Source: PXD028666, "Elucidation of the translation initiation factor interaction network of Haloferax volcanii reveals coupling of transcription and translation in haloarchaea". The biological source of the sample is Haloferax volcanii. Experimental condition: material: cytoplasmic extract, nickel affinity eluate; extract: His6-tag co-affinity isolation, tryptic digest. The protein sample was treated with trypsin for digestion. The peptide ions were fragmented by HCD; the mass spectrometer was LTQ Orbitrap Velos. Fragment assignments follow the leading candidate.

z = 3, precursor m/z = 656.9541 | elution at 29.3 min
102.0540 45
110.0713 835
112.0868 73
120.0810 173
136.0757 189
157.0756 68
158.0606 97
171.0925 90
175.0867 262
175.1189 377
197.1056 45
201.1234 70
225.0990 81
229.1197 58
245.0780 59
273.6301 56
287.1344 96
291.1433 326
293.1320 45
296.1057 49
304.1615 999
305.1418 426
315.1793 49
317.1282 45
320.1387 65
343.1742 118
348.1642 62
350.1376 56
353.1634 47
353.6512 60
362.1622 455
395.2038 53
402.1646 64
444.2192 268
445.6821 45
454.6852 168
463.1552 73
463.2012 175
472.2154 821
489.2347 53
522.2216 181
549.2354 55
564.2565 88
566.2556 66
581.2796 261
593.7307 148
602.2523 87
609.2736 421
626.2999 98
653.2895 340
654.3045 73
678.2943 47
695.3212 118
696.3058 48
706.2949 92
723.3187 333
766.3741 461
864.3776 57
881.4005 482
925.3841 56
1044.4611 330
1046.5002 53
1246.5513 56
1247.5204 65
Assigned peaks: imm(E) = 102.05, imm(H) = 110.07, imm(R-NH3) = 112.09, imm(F) = 120.08, imm(Y) = 136.08, y1 = 175.12, b2-NH3 = 197.11, internal-LS = 201.12, internal-DL = 229.12, internal-DE = 245.08, y2-NH3 = 287.13, y2 = 304.16, b5++ = 305.14, a3 = 315.18, b3 = 343.17, internal-SFD = 350.14, b6-NH3++ = 353.65, b6++ = 362.16, y3-NH3 = 402.16, a4 = 444.22, b7-NH3++ = 454.69, b7++ = 463.20, b4 = 472.22, y4-NH3 = 549.24, y4 = 566.26, a5 = 581.28, b9-NH3++ = 593.73, b9++ = 602.25, b5 = 609.27, y5 = 653.29, a6 = 695.32, b6-NH3 = 706.29, b6 = 723.32, y6 = 766.37, y7-NH3 = 864.38, y7 = 881.40, b7 = 925.38, y8 = 1044.46, y9 = 1246.55
Assignment: RGEEHNW[Oxidation]YDLSFDER [90%]
Modifications: oxidation on W7
Theoretical neutral mass: 1967.8398 Da
Mass error: +0.3 ppm
Matched intensity: 81%
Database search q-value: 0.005